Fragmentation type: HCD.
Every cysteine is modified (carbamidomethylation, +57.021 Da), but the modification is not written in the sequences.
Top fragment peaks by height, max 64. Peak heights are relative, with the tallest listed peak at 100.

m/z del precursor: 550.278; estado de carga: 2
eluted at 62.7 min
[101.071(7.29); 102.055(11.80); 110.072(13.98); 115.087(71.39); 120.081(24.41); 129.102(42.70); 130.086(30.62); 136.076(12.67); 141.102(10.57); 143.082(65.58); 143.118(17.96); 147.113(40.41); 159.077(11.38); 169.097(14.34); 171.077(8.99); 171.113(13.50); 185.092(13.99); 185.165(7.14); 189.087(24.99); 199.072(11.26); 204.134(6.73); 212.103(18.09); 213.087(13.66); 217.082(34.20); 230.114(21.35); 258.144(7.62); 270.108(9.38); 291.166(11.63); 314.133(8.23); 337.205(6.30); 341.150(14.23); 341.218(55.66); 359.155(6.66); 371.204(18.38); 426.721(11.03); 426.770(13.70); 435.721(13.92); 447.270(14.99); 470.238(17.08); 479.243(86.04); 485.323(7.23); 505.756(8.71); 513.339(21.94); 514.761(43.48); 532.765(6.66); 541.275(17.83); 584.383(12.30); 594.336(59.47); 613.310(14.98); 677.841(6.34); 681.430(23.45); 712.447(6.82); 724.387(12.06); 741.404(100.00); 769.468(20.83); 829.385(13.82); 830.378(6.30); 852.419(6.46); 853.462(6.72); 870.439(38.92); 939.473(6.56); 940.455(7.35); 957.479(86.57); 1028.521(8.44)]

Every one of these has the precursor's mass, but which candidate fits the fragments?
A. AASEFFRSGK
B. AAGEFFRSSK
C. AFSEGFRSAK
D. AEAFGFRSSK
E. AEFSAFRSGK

The answer is A.

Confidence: 0.99
Peak assignments: 102.055 is imm. E, 115.087 is a2+, 120.081 is imm. F, 129.102 is y1-H2O+, 130.086 is y1-NH3+, 143.082 is b2+, 147.113 is y1+, 159.077 is internal-AS, 189.087 is internal-SE-CO, 199.072 is internal-SE-H2O, 204.134 is y2+, 212.103 is b3-H2O+, 217.082 is internal-SE, 230.114 is b3+, 291.166 is y3+, 341.150 is b4-H2O+, 359.155 is b4+, 371.204 is y6++, 426.721 is y7-H2O++, 447.270 is y4+, 470.238 is y8-H2O++, 479.243 is y8++, 505.756 is y9-H2O++, 514.761 is y9++, 541.275 is prec-H2O++, 594.336 is y5+, 741.404 is y6+, 870.439 is y7+, 939.473 is y8-H2O+, 940.455 is y8-NH3+, 957.479 is y8+, 1028.521 is y9+